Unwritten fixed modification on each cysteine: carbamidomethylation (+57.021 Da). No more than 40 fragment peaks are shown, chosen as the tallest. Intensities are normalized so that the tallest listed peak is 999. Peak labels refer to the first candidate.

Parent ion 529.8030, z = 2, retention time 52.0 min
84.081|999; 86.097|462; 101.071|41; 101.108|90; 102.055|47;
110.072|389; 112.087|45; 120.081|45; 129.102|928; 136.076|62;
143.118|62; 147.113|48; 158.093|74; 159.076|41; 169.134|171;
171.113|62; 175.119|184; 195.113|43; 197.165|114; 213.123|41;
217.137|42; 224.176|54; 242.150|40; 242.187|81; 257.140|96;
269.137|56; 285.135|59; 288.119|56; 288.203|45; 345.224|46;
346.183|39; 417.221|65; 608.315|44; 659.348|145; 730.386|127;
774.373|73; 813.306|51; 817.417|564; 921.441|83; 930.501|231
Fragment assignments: 175.119 y1 +R | 346.183 y3 +NG | 417.221 y4 +A | 659.348 y6 +EL | 730.386 y7 +A | 817.417 y8 +S | 930.501 y9 +L | 242.187 b2 +KL | 158.093 y1-NH3 | 257.140 y5-NH3^2+ | 224.176 b2-H2O | 101.108 a1 | 288.119 internal SAE | 84.081 imm(K-NH3) | 86.097 imm(L/I) | 102.055 imm(E) | 112.087 imm(R-NH3)
Proposed sequence: KLSAELANGR (confidence 70%) / KLSAEIANGR (confidence 15%) / KLASELANGR (confidence 15%)
Measured neutral mass: 1057.591 Da

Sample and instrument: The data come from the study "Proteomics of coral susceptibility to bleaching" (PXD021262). The sample: organism: Montipora capitata; material: coral tissue and skeletal matrix. The sample was digested using trypsin. The instrument was Q Exactive, and the fragmentation method was HCD.